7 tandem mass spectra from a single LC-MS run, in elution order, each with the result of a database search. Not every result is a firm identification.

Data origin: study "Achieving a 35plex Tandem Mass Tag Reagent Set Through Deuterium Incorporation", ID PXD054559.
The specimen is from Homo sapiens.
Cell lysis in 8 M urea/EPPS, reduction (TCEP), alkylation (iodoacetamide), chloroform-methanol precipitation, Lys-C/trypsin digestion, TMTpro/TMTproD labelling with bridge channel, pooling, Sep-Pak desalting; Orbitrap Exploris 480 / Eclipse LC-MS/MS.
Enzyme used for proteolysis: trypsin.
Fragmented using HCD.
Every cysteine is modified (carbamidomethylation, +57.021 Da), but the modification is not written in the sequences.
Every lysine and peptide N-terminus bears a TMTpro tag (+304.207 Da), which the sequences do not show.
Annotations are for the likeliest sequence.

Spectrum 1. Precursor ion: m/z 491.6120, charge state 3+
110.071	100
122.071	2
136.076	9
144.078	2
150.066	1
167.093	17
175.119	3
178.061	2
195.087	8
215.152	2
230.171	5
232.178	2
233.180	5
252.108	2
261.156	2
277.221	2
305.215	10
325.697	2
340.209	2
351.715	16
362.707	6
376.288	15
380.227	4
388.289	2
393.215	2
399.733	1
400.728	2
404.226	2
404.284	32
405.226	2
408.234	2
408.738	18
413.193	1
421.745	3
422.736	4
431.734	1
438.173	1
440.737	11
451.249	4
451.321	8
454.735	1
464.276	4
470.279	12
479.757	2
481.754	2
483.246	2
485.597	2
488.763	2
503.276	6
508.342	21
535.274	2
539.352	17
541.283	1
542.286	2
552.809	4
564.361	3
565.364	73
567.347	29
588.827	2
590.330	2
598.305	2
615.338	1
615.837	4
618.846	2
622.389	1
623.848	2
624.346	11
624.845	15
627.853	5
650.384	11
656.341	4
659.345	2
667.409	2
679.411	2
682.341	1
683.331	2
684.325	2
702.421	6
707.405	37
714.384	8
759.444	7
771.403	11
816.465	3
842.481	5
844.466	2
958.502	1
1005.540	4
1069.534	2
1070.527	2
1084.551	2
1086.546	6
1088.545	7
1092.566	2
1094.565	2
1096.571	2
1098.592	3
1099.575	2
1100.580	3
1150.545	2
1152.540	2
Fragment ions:
110.07	imm. H
136.08	imm. Y
167.09	internal GH-CO
195.09	internal GH
252.11	internal GHG
305.22	intact tag
351.72	y4++
376.29	a1
380.23	y5++
404.28	b1
451.32	y1
454.74	b5++
470.28	prec-CH4SO+++
483.25	b6++
503.28	y7-CH4SO++
508.34	y2
535.27	y7++
539.35	a2
565.36	y3
567.35	b2
650.38	b3-CH4SO
702.42	y4
707.41	b4-CH4SO
714.38	b3
759.44	y5
771.40	b4
842.48	y6-CH4SO
844.47	b5-CH4SO
958.50	b7-CH4SO
1005.54	y7-CH4SO
1069.53	y7
Shortlist:
#1 VYM[Oxidation]GHGGK (near certain, 99%)
Theoretical neutral mass: 1471.8103 Da | Taxon: Homo sapiens

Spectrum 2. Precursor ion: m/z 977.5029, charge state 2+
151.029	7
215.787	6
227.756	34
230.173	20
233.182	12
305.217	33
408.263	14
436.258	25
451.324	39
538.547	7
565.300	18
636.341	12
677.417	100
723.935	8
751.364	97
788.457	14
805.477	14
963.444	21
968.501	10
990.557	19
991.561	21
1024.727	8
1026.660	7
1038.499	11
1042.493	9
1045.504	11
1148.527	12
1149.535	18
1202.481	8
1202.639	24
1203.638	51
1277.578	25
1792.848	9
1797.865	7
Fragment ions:
305.22	intact tag
408.26	a1
436.26	b1
451.32	y1
565.30	b2
636.34	b3
677.42	y3
751.36	b4
788.46	y4-NH3
805.48	y4
963.44	b6
990.56	y6
991.56	y6 13C
1148.53	b8
1149.54	b8 13C
1202.64	y8
1203.64	y8 13C
Shortlist:
#1 MEADPDGQQPEK selected as M+1 (near certain, 99%)
Theoretical neutral mass: 1951.9806 Da | Taxon: Homo sapiens

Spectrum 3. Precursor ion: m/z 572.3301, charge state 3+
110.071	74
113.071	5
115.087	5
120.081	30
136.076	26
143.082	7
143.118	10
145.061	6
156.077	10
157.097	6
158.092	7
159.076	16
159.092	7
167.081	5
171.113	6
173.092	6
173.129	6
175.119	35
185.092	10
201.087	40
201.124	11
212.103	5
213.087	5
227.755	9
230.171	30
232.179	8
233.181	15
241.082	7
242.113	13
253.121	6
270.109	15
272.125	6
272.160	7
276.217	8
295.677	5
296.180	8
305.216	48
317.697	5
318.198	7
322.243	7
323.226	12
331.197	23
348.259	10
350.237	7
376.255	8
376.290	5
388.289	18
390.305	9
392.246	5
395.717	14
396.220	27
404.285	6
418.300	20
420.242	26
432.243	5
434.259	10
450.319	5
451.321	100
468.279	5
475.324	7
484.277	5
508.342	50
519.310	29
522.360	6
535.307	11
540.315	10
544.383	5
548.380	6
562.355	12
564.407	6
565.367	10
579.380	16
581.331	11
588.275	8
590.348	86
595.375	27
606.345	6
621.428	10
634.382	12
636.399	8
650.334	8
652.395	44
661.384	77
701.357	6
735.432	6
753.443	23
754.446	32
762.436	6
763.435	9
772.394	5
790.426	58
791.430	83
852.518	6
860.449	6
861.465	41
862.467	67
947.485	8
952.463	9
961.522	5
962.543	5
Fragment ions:
272.13	internal AAE
272.16	internal AVT
305.22	intact tag
317.70	y4-H2O++
318.20	y4-H2O++ 13C
392.25	a1
420.24	b1
451.32	y1
508.34	y2
519.31	b2
562.36	a3
590.35	b3
595.38	y3
634.38	y4-H2O
652.40	y4
661.38	b4
735.43	y5-H2O
753.44	y5
754.45	y5 13C
762.44	a5
763.44	a5 13C
790.43	b5
791.43	b5 13C
852.52	y6
861.47	b6
862.47	b6 13C
Shortlist:
#1 DVAAEAVTGSGK selected as M+2 (near certain, 99%)
Theoretical neutral mass: 1711.9602 Da | Taxon: Homo sapiens

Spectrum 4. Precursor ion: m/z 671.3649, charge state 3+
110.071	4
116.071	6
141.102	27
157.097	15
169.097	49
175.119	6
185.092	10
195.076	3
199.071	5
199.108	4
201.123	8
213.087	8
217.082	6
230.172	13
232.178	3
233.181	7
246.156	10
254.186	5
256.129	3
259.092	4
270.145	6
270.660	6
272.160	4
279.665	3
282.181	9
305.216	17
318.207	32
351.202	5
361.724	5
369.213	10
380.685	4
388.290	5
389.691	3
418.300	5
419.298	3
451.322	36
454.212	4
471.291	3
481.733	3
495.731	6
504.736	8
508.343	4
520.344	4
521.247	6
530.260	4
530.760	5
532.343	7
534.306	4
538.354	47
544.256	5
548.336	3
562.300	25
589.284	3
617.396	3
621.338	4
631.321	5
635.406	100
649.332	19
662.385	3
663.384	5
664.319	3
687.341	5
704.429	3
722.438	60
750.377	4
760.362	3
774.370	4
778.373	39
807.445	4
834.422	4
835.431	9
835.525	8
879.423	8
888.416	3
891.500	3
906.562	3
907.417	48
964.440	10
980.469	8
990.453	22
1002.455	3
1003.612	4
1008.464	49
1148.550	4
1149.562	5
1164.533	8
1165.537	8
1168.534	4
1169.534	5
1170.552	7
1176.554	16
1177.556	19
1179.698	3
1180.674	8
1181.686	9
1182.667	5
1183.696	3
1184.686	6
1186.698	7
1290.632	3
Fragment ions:
141.10	internal PA-CO
157.10	internal SP-CO
169.10	internal PA
185.09	internal SP
199.07	internal SE-H2O
199.11	internal TP
201.12	internal IS
217.08	internal SE
259.09	internal EE
270.15	internal TPA
272.16	internal AIS
282.18	internal PAI
305.22	intact tag
318.21	y3++
361.72	y4++
369.21	internal PAIS
451.32	y1
520.34	y2-H2O
534.31	a2
538.35	y2
562.30	b2
617.40	y3-H2O
621.34	a3
631.32	b3-H2O
635.41	y3
649.33	b3
704.43	y4-H2O
722.44	y4
750.38	a4
760.36	b4-H2O
778.37	b4
835.53	y5
879.42	a5
906.56	y6
907.42	b5
980.47	a6
990.45	b6-H2O
1003.61	y7
1008.46	b6
1176.55	b8
1177.56	b8 13C
Shortlist:
#1 PCSEETPAISPSK selected as M+1 (near certain, 99%)
Theoretical neutral mass: 2010.0589 Da | Taxon: Homo sapiens

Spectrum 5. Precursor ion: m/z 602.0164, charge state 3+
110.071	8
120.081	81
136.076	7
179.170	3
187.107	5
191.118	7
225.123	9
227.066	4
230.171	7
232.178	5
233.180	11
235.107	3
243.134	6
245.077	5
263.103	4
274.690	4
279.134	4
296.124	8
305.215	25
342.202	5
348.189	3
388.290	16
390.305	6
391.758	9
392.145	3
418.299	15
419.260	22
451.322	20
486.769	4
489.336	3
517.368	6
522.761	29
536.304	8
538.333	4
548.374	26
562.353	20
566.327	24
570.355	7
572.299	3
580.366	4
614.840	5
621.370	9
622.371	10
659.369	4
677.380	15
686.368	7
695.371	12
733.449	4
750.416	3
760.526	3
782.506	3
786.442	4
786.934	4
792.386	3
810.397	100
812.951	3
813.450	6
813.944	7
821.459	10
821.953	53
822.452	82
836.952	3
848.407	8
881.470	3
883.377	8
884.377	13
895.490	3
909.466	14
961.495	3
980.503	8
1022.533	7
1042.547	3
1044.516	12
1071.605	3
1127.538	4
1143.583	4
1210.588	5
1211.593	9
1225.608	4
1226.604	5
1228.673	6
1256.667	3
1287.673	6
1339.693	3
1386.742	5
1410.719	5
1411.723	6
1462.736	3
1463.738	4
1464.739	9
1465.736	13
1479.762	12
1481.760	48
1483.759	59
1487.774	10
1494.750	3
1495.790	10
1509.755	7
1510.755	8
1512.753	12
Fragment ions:
274.69	y2++
305.22	intact tag
390.31	a1
418.30	b1
451.32	y1
517.37	b2
536.30	y7++
548.37	y2
733.45	b4
760.53	y4
1044.52	b7
1071.61	y7
1143.58	b8
1228.67	a9
1256.67	b9
1287.67	y9
1386.74	y10
Shortlist:
#1 LVSESSDVLPK with a sodium ion in place of a proton (+21.982 Da) (unlocalised) (toss-up, 40%)

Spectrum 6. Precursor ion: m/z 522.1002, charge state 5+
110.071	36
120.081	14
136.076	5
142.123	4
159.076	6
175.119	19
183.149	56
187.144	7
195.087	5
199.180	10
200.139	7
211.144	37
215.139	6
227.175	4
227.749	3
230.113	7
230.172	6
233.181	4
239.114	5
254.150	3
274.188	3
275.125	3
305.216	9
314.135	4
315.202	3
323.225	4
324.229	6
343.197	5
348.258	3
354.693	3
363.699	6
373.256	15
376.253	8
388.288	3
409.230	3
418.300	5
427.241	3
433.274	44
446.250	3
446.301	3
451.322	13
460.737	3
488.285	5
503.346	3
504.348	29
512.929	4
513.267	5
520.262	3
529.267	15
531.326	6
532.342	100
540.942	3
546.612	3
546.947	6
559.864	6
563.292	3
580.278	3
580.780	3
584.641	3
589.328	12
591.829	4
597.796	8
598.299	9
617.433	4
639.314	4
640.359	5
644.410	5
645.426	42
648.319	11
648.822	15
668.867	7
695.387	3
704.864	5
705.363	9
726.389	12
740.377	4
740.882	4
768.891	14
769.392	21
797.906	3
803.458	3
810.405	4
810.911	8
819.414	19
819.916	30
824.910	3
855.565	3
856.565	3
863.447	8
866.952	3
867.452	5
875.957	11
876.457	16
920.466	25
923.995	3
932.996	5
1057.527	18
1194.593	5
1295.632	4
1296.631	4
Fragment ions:
110.07	imm. H
159.08	internal TG
175.12	y1
183.15	internal LP-CO
187.14	internal LT-CO
195.09	internal HG
199.18	internal LL-CO
211.14	internal LP
215.14	internal LT
227.18	internal LL
230.11	internal TGA
239.11	internal TH
274.19	y2
275.13	internal HH
305.22	intact tag
324.23	internal LPL
343.20	internal LTGA
348.26	a1
354.69	y6-H2O++
363.70	y6++
373.26	y3
376.25	b1
433.27	b2
460.74	y8++
488.29	y4
504.35	a3
512.93	y14+++
513.27	y14+++ 13C
520.26	y9-H2O++
529.27	y9++
532.34	b3
546.61	y15+++
546.95	y15+++ 13C
589.33	y5
597.80	y10++
598.30	y10++ 13C
617.43	a4
639.31	y11-H2O++
645.43	b4
648.32	y11++
648.82	y11++ 13C
704.86	y12++
705.36	y12++ 13C
726.39	y6
740.38	y13++
740.88	y13++ 13C
768.89	y14++
769.39	y14++ 13C
810.41	y15-H2O++
810.91	y15-NH3++
819.41	y15++
819.92	y15++ 13C
855.57	b6
856.57	b6 13C
863.45	y7
866.95	y16-H2O++
867.45	y16-NH3++
875.96	y16++
876.46	y16++ 13C
920.47	y8
924.00	y17-NH3++
1057.53	y9
1194.59	y10
1295.63	y11
1296.63	y11 13C
Shortlist:
#1 AGVLPLLTGAITHHGHHTDVVR selected as M+1 (near certain, 99%)
Theoretical neutral mass: 2604.4573 Da | Taxon: Homo sapiens

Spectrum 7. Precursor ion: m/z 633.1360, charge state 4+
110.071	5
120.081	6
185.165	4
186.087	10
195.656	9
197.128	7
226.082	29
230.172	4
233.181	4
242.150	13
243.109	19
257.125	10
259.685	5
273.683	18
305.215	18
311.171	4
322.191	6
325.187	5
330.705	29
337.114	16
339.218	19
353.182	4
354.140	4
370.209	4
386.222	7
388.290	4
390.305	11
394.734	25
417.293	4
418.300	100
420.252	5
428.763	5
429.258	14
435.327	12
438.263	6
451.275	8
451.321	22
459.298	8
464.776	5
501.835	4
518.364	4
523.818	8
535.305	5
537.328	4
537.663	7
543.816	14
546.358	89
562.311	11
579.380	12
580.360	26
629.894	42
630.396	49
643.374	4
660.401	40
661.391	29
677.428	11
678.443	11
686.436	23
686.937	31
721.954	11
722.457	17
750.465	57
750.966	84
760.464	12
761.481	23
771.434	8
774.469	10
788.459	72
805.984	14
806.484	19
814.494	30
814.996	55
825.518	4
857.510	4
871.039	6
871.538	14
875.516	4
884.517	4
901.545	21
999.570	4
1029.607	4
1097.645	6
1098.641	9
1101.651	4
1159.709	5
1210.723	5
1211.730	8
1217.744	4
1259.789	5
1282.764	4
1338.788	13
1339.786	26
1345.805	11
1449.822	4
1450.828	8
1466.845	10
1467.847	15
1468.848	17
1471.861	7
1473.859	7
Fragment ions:
186.09	internal QG
242.15	internal QL
243.11	internal QN
257.13	internal QGA
305.22	intact tag
311.17	internal PNV
370.21	internal QLQ
390.31	a1
418.30	b1
451.32	y1
459.30	y5++
518.36	a2
523.82	y6++
546.36	b2
580.36	y7++
629.89	y8++
630.40	y8++ 13C
643.37	b3-NH3
660.40	b3
677.43	y9-H2O++
686.44	y9++
686.94	y9++ 13C
721.95	y10++
722.46	y10++ 13C
750.47	y11++
750.97	y11++ 13C
760.46	a4
761.48	y4
771.43	b4-NH3
788.46	b4
805.98	y12-NH3++
806.48	y12-NH3++ 13C
814.49	y12++
815.00	y12++ 13C
871.04	y13++
871.54	y13++ 13C
875.52	b13-H2O++
884.52	b13++
901.55	b5
1029.61	b6
1159.71	y7
Shortlist:
#1 LQNQLQGAIVIERPNVK selected as M+1 (near certain, 99%)
Theoretical neutral mass: 2527.5095 Da | Taxon: Homo sapiens